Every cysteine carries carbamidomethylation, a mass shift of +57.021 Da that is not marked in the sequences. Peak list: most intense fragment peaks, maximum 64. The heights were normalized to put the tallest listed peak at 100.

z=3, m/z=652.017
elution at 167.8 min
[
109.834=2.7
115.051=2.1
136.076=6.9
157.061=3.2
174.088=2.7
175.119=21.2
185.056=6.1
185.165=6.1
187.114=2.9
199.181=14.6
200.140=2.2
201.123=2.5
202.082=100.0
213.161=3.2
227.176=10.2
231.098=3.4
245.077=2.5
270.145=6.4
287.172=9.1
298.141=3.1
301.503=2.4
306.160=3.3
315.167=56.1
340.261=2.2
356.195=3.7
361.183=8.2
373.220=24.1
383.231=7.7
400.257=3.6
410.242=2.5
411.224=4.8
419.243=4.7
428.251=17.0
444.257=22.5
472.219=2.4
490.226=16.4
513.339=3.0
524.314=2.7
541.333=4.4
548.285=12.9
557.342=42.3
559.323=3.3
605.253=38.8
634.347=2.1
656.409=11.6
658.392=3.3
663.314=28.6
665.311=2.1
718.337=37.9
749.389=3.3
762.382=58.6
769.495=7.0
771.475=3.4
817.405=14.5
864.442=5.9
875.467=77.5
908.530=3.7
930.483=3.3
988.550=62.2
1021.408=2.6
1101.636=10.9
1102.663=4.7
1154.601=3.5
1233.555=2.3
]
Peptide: ILTETEIDMHLVALAER
Assignment confidence: high
Close rivals: none
Molecular formula: C85H144N22O28S
Matched intensity: 9%
Bond coverage: 9 of 16
Organism: Gallus gallus
Observed mass: 1953.029 Da
Peak annotations: 175.119 y1, 559.323 y5, 658.392 y6, 771.475 y7, 908.530 y8, 1154.601 y10, 634.347 y11^2+, 749.389 y13^2+, 864.442 y15^2+, 227.176 b2, 199.181 a2

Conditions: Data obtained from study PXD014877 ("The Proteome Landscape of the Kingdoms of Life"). Conditions of this sample: organism: Gallus gallus; fraction: high-pH fraction 7. Proteins were cut into peptides with trypsin. The peptide ions were fragmented by HCD; the mass spectrometer was Q Exactive.